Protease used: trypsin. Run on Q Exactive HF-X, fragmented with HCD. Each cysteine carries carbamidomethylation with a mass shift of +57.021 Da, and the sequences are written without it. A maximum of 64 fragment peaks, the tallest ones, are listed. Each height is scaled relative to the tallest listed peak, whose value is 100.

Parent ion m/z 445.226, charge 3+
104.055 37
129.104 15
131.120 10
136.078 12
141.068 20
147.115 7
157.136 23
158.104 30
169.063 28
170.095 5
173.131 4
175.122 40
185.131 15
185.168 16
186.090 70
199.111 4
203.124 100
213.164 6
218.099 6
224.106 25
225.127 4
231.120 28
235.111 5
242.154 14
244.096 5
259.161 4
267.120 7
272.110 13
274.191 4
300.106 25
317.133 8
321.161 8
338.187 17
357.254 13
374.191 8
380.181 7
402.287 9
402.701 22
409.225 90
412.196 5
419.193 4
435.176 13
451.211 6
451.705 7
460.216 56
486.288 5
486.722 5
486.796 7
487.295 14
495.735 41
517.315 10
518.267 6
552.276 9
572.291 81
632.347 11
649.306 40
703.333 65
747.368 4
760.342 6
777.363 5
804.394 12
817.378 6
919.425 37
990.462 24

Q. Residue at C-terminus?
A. R, that is, arginine.

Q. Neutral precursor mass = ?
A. 1332.656 Da, calculated as (m/z − 1.00728) × 3.

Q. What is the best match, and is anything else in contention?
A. MVIAN(deam)GDDDKVR
How sure: 0.99

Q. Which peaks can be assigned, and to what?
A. immonium M 104.055, y1 175.122, a2 203.124, b2 231.120, int AN(deam)G 244.096, y4^2+ 259.161, y2 274.191, y6^2+ 374.191, y3 402.287, y7^2+ 402.701, y8-H2O^2+ 451.211, y8-NH3^2+ 451.705, y8^2+ 460.216, y9^2+ 495.735, y4 517.315, y10^2+ 552.276, y5 632.347, y6 747.368, y7 804.394, y8 919.425, y9 990.462

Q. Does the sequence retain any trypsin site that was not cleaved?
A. After K10; 1 in total.